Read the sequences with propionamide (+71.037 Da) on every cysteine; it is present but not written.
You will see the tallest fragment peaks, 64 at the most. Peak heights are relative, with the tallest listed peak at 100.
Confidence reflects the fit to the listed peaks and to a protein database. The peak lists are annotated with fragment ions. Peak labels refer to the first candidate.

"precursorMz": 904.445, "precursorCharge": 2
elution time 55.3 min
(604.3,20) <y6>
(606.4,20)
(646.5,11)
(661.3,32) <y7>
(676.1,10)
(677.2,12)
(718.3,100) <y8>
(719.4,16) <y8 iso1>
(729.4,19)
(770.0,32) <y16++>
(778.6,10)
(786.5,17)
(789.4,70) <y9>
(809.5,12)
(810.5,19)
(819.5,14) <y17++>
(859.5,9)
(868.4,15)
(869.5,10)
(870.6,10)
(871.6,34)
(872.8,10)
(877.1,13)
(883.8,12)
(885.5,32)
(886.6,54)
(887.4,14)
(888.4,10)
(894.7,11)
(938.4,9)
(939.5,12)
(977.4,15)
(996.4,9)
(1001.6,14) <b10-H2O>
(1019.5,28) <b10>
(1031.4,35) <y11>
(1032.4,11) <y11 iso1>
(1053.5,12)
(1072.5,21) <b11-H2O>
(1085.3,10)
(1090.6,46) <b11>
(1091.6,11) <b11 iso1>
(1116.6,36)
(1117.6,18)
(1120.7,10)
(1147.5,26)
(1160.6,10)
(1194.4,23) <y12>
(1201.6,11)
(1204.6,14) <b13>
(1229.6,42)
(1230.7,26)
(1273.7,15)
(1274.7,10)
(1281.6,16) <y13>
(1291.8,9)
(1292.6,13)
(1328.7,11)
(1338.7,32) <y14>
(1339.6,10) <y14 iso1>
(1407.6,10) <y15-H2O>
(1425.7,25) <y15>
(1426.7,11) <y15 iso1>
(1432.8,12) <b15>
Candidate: GLVLSGSYEIAGGPMGGDK - near certain
Mods: none
Molecular formula: C78H126N20O27S
Share of listed intensity explained: 47%
Cleavages seen: 12 of 18
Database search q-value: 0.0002
Precursor neutral mass: 1806.875 Da
Residues the ladder does not order: G1-L2, E9-I10, P14-M15, G16-K19

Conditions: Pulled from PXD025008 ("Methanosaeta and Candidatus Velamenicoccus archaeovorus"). Sample details: run type: fraction series; organism: Methanosaeta and Candidatus Velamenicoccus archaeovorus (enrichment culture); material: cells; medium: methanogenic medium with limonene as carbon source; extract: 10 000 S pellet (10kS cells); fraction: gel slice 04. Proteins were cut into peptides with trypsin. Setup: LTQ Orbitrap Velos, CID. Fragment tolerance: 0.5 m/z.